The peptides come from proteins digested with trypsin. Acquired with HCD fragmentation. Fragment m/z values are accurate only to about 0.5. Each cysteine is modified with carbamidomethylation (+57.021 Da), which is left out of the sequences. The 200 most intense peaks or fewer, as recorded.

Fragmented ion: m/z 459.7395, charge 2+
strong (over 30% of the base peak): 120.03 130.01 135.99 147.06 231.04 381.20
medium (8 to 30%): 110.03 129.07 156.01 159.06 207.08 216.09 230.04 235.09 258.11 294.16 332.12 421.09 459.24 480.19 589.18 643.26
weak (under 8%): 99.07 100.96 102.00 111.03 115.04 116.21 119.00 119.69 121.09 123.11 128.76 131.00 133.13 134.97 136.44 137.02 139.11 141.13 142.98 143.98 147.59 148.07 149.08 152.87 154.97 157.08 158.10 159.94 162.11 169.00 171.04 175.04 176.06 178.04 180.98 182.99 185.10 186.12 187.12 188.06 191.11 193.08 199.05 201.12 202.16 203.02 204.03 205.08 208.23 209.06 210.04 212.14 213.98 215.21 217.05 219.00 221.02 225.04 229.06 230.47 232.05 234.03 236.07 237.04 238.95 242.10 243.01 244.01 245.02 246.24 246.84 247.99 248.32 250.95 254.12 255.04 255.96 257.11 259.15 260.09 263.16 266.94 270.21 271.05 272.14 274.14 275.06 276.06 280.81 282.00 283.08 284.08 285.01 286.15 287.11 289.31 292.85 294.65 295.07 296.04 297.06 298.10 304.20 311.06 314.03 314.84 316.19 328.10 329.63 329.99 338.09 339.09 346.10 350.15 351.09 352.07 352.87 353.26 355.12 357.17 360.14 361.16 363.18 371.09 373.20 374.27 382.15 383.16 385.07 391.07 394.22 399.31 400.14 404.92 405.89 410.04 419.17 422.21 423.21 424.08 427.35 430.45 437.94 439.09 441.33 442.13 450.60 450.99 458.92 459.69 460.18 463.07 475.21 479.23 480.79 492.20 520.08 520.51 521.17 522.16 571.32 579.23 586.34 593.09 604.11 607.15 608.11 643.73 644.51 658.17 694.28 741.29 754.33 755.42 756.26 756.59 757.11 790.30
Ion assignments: y1 at 147.06 | y2 at 294.16 | y3 at 381.20 | y4 at 480.19 | y5 at 643.26 | b2 at 276.06 | b3 at 439.09 | y1-H2O at 129.07 | y1-NH3 at 130.01 | b2-H2O at 258.11 | b3-H2O at 421.09 | b6-H2O at 754.33 | Imm-F at 120.03 | Imm-Y at 135.99 | y3 13C at 382.15
Likeliest peptide: QFYVSFK (confidence 99%)
Modified residues: none
Precursor mass error: -0.3 ppm
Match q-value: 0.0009